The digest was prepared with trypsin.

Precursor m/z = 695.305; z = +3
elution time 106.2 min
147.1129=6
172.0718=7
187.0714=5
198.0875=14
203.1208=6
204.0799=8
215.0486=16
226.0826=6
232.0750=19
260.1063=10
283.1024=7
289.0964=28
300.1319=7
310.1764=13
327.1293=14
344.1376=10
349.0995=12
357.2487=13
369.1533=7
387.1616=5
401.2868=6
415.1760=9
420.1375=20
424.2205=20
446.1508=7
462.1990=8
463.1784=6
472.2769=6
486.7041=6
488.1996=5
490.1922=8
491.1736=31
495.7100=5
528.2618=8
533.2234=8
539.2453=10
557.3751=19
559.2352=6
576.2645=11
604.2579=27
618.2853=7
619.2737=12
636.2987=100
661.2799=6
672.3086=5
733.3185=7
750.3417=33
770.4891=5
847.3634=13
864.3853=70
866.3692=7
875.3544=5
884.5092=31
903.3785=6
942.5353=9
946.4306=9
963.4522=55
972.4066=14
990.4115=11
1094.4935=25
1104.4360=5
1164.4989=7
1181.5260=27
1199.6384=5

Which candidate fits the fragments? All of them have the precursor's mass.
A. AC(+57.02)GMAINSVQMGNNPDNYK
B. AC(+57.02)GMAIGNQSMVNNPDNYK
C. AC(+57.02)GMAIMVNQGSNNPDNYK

Answer: B

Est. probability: 95%
Peak labels: 147.1129 -> y1+, 310.1764 -> y2+, 424.2205 -> y3+, 539.2453 -> y4+, 636.2987 -> y5+, 750.3417 -> y6+, 864.3853 -> y7+, 963.4522 -> y8+, 1094.4935 -> y9+, 1181.5260 -> y10+, 232.0750 -> b2+, 289.0964 -> b3+, 420.1375 -> b4+, 491.1736 -> b5+, 604.2579 -> b6+, 661.2799 -> b7+, 903.3785 -> b9+, 990.4115 -> b10+, 618.2853 -> y5-H2O+, 619.2737 -> y5-NH3+, 733.3185 -> y6-NH3+, 847.3634 -> y7-NH3+, 946.4306 -> y8-NH3+, 1164.4989 -> y10-NH3+, 972.4066 -> b10-H2O+, 1104.4360 -> b11-NH3+, 204.0799 -> a2+, 463.1784 -> a5+, 576.2645 -> a6+, 172.0718 -> internal GN, 260.1063 -> internal GMA, 300.1319 -> internal GNQ, 327.1293 -> internal NPD, 349.0995 -> internal C(+57.02)GM, 387.1616 -> internal GNQS, 490.1922 -> internal PDNY